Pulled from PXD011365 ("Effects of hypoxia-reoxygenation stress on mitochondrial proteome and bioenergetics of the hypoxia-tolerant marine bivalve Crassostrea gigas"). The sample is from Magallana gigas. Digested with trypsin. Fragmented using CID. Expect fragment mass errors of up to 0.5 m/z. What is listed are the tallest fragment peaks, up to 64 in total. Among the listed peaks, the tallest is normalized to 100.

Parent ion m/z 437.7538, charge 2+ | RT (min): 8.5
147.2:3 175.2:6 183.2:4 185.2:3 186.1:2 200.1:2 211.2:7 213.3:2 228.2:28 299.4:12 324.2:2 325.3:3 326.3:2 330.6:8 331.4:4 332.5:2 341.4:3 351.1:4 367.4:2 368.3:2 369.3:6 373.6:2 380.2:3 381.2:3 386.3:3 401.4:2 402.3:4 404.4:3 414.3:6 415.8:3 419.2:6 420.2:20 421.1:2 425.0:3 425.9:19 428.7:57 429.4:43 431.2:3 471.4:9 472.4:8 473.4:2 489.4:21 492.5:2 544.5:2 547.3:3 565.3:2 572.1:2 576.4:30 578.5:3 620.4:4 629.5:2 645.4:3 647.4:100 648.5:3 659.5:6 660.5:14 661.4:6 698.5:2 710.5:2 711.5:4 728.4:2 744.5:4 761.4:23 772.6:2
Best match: INASGTALK [99%]
Modifications: none
Chemical formula: C37H67N11O13
Calculated mass: 873.4920 Da
Error: +1.2 ppm
Intensity explained: 59%
Backbone bonds with an ion: 5 of 8
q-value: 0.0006
Neutral mass: 873.493 Da
Identified fragments:
147.2 3 y1
175.2 6 ?
183.2 4 ?
185.2 3 ?
186.1 2 ?
200.1 2 ?
211.2 7 b2-NH3
213.3 2 ?
228.2 28 b2
299.4 12 b3
324.2 2 ?
325.3 3 ?
326.3 2 ?
330.6 8 ?
331.4 4 ?
332.5 2 ?
341.4 3 ?
351.1 4 ?
367.4 2 ?
368.3 2 b4-H2O
369.3 6 b4-NH3
373.6 2 ?
380.2 3 ?
381.2 3 ?
386.3 3 b4
401.4 2 ?
402.3 4 ?
404.4 3 ?
414.3 6 y4-H2O
415.8 3 ?
419.2 6 ?
420.2 20 ?
421.1 2 ?
425.0 3 ?
425.9 19 ?
428.7 57 prec-H2O++
429.4 43 ?
431.2 3 ?
471.4 9 y5-H2O
472.4 8 ?
473.4 2 ?
489.4 21 y5
492.5 2 ?
544.5 2 ?
547.3 3 ?
565.3 2 ?
572.1 2 ?
576.4 30 y6
578.5 3 ?
620.4 4 ?
629.5 2 ?
645.4 3 ?
647.4 100 y7
648.5 3 y7 13C
659.5 6 ?
660.5 14 ?
661.4 6 ?
698.5 2 ?
710.5 2 b8-H2O
711.5 4 b8-NH3
728.4 2 ?
744.5 4 y8-NH3
761.4 23 y8
772.6 2 ?